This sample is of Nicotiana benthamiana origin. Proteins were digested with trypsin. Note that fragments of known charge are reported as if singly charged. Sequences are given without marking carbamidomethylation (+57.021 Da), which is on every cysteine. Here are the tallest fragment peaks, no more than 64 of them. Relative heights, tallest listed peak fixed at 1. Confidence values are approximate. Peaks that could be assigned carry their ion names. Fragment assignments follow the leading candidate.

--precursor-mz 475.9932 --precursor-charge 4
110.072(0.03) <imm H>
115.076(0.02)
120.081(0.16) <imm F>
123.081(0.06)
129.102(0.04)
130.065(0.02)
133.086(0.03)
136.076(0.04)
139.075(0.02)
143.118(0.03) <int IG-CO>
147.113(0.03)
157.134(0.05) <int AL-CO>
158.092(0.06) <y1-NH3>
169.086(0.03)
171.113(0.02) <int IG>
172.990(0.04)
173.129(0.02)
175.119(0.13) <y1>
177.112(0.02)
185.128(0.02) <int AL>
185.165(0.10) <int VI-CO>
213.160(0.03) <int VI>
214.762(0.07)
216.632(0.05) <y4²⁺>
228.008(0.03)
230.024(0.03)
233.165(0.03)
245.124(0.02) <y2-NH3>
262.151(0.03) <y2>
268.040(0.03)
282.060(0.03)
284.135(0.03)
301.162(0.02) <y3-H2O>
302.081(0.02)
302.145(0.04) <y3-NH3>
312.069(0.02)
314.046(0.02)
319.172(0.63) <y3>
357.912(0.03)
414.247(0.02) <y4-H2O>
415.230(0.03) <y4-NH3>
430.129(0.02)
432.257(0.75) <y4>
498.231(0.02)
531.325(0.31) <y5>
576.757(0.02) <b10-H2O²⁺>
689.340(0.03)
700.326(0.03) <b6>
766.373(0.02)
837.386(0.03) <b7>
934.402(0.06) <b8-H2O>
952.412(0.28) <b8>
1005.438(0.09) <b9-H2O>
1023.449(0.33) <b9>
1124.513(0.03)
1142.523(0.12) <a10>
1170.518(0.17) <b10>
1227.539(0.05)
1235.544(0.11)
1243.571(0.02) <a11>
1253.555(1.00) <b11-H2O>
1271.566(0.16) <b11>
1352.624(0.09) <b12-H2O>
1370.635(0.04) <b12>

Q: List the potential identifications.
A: EALRDDHDAFTVVIGSR
Chance of being right: 99%

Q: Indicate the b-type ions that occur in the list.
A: b6, b7, b8, b9, b10, b11 and b12.

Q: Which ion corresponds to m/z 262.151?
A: m/z 262.151, ion y2, the last 2 residues (SR), charge 1+.